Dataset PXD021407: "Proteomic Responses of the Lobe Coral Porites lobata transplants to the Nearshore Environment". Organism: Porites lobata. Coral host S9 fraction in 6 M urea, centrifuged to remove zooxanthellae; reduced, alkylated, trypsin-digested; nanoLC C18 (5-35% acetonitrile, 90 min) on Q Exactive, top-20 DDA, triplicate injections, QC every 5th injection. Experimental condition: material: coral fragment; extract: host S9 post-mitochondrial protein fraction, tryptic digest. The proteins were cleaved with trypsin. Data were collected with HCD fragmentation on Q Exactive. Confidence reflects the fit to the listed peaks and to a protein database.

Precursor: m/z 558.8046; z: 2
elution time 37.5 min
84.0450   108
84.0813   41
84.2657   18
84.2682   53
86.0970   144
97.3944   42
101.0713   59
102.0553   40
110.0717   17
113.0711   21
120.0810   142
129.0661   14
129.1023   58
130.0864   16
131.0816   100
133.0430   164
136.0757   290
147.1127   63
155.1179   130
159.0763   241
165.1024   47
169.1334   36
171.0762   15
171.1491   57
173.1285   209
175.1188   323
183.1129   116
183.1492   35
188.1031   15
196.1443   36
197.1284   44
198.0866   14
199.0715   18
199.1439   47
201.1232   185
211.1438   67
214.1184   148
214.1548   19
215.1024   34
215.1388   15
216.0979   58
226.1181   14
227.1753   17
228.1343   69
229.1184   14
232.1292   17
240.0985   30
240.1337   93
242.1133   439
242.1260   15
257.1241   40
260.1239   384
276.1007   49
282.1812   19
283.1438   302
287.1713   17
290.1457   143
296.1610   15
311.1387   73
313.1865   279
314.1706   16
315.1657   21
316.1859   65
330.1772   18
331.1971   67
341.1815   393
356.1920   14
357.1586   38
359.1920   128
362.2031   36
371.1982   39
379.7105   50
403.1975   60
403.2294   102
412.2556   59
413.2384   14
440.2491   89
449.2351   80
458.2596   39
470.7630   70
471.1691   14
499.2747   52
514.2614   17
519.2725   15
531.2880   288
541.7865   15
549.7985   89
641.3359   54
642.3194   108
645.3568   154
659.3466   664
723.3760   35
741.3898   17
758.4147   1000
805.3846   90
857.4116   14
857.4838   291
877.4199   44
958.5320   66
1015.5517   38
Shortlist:
1. TGTVVQQLDR [99%]
Chemical formula: C46H81N15O17 | Error: +1.0 ppm | Bond coverage: 9 of 9 | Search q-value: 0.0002 | From protein: Lysosome-associated membrane glycoprotein 5 (PLOB_00006034, A0ABN8QG07) | Location: 168-177 | Observed mass: 1115.595 Da
Identified fragments:
175.1188 → y(1)+
290.1457 → y(2)+
403.2294 → y(3)+
531.2880 → y(4)+
659.3466 → y(5)+
330.1772 → y(5)++
758.4147 → y(6)+
379.7105 → y(6)++
857.4838 → y(7)+
958.5320 → y(8)+
1015.5517 → y(9)+
159.0763 → b(2)+
260.1239 → b(3)+
359.1920 → b(4)+
458.2596 → b(5)+
514.2614 → y(4)-NH3+
641.3359 → y(5)-H2O+
642.3194 → y(5)-NH3+
741.3898 → y(6)-NH3+
371.1982 → y(6)-NH3++
470.7630 → y(8)-H2O++
499.2747 → y(9)-H2O++
242.1133 → b(3)-H2O+
341.1815 → b(4)-H2O+
440.2491 → b(5)-H2O+
131.0816 → a(2)+
232.1292 → a(3)+
331.1971 → a(4)+
549.7985 → precursor-H2O++
171.1491 → internal VV-CO
173.1285 → internal TV-CO
183.1129 → internal TV-H2O
199.1439 → internal VV
201.1232 → internal TV
228.1343 → internal VQ
229.1184 → internal LD
257.1241 → internal QQ
356.1920 → internal VQQ
84.0450 → Q-NH3 immonium
86.0970 → L/I immonium
101.0713 → Q immonium